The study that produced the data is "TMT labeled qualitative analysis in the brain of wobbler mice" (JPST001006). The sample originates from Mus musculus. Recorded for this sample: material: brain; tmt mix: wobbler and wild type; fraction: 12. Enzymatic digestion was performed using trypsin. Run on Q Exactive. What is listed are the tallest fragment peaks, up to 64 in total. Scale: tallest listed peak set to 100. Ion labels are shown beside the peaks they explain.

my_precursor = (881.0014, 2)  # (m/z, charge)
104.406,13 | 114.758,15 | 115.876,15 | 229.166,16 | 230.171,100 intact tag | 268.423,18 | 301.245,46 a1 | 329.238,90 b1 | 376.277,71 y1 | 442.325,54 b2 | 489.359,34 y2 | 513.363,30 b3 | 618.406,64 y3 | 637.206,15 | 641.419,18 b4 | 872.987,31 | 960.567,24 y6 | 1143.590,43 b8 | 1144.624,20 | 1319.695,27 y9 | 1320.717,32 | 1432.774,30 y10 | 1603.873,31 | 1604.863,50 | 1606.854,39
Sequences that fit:
1) (tmt)-VLAQC(cam)NIDELK(tmt) - 99%
Chemical formula: C71[13C]8H135N17[15N]2O23S
Matched intensity: 68%
Cleavages seen: 8 of 10
Precursor neutral mass: 1759.988 Da